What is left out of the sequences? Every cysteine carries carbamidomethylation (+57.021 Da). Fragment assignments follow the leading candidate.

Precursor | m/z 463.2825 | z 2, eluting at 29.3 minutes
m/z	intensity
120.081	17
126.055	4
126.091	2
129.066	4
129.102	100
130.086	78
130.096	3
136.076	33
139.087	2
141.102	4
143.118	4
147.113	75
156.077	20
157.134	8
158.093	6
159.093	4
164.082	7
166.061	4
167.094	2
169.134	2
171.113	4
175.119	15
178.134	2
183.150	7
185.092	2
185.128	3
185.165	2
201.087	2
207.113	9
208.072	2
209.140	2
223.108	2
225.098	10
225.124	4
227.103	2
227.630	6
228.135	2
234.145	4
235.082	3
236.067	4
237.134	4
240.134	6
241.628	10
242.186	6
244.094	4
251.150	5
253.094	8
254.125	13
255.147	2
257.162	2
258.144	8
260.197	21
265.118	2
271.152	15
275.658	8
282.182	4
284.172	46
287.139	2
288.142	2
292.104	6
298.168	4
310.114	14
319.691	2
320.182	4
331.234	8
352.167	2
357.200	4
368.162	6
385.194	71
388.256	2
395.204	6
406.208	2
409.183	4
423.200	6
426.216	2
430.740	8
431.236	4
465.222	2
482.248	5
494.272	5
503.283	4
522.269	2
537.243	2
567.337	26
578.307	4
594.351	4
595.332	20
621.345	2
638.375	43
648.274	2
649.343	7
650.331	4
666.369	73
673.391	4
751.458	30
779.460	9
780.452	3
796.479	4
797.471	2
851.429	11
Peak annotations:
* 147.113 = y1 +K
* 260.197 = y2 +L
* 331.234 = y3 +A
* 271.152 = b2 +NR
* 385.194 = b3 +N
* 482.248 = b4 +P
* 241.628 = b4^2
* 595.332 = b5 +I
* 298.168 = b5^2
* 666.369 = b6 +A
* 779.460 = b7 +L
* 129.102 = y1-18
* 130.086 = y1-17
* 242.186 = y2-18
* 254.125 = b2-17
* 465.222 = b4-17
* 578.307 = b5-17
* 649.343 = b6-17
* 357.200 = a3
* 567.337 = a5
* 638.375 = a6
* 751.458 = a7
* 157.134 = internal IA-28
* 185.128 = internal IA
* 282.182 = internal PIA
Putative peptide: NRNPIALK, 0.99
Calculated mass: 924.5505 Da
Precursor error: -0.1 ppm
Explained intensity: 61%
Source protein: TPR domain protein (TDE_1264, Q73N91)
Location: 244-251
Organism: Treponema denticola
Observed mass: 924.550 Da

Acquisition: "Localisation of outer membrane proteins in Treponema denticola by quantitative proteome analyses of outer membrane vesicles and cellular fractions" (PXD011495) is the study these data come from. The analysed material came from Treponema denticola ATCC 35405. The sample: strain: ATCC 35405. Protease: trypsin. MS2 spectra: HCD, acquired on Q Exactive.